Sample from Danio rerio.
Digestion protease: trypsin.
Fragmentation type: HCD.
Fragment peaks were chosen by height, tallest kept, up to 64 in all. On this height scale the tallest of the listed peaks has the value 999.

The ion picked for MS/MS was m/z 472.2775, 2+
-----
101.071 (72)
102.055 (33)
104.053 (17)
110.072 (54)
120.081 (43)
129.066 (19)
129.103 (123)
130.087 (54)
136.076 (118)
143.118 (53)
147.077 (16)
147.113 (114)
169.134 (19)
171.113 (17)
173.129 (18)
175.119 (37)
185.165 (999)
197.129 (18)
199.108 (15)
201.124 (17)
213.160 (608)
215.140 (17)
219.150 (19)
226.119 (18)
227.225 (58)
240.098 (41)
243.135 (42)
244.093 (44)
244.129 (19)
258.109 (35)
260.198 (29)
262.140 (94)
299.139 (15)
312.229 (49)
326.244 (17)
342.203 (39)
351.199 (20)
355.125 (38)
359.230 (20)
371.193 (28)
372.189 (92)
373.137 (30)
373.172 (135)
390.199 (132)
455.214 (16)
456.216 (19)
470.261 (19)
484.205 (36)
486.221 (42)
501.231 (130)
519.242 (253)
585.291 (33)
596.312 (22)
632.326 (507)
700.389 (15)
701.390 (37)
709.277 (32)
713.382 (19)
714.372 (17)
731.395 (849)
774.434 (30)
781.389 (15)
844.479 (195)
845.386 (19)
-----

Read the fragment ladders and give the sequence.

With a charge of 2+, the precursor at m/z 472.2775 amounts to 942.540 Da as a neutral molecule.

The y-ion series, read from the C-terminus, with a start of 19.018 (water plus a proton):
y1 147.113: +128.095 = K
y2 262.140: +115.027 = D
y3 390.199: +128.059 = Q
y4 519.242: +129.043 = E
y5 632.326: +113.084 = L/I
y6 731.395: +99.069 = V
y7 844.479: +113.084 = L/I
From the final y ion to the whole peptide (MH+): 99.07 = V

b ladder, starting at 1.007 for a proton, read from the N-terminus:
b2 213.160: +212.153 = possibly L/I + V
b3 312.229: +99.069 = V

VLVLEQDK, calculated mass 942.539 Da, is the peptide that was matched. Telling L from I takes more than these masses.

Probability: 99%
Assigned peaks: a2 at 185.165, y6 at 731.395, b2 at 213.160, y5 at 632.326, y4 at 519.242, y7 at 844.479, y3-NH3 at 373.172, y3 at 390.199, y4-H2O at 501.231, y1-H2O at 129.103, y1 at 147.113, y2 at 262.140, y3-H2O at 372.189, immonium Q at 101.071, y1-NH3 at 130.087, b3 at 312.229, QD internal at 244.093, LEQD internal at 486.221, LE internal at 243.135, EQ-H2O internal at 240.098, VLE internal at 342.203, EQD-H2O internal at 355.125, EQ internal at 258.109, immonium E at 102.055, EQD internal at 373.137, LEQ internal at 371.193, y2-H2O at 244.129, VLEQ internal at 470.261, y6-H2O at 713.382, y6-NH3 at 714.372, LVL internal at 326.244, LE-CO internal at 215.140